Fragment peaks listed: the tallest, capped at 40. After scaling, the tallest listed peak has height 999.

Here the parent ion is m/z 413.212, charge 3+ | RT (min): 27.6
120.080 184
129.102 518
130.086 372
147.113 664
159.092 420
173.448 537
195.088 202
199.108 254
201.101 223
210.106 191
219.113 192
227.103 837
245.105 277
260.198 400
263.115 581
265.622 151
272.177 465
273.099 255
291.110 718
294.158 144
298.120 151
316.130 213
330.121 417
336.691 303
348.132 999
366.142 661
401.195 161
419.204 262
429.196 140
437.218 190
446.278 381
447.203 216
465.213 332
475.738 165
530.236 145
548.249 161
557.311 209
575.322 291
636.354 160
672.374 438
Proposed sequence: (ac)-EHGVTPEWIK
Reliability: strong
Next best: none
Modifications: acetylation on the N-terminus; Elemental formula: C57H84N14O17; Intensity explained: 67%; Bond coverage: 7 of 9; Species: Fusobacterium nucleatum; Neutral mass: 1236.614 Da; Residues the ladder does not order: E1-G3
Ions assigned: 147.113 y1, 260.198 y2, 446.278 y3, 575.322 y4, 672.374 y5, 336.691 y5++, 366.142 b3, 465.213 b4, 129.102 y1-H2O, 130.086 y1-NH3, 557.311 y4-H2O, 291.110 b2-H2O, 348.132 b3-H2O, 447.203 b4-H2O, 548.249 b5-H2O, 437.218 a4, 195.088 internal-HG, 199.108 internal-TP, 227.103 internal-PE, 294.158 internal-HGV, 298.120 internal-EW-H2O, 316.130 internal-EW, 159.092 imm W

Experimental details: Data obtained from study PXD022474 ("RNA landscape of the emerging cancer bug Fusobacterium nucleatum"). Origin (species): Fusobacterium nucleatum subsp. nucleatum ATCC 23726. The sample: strain: ATCC 23726. For digestion, trypsin was used. The fragmentation method was HCD, and the measurements were made on Orbitrap Fusion.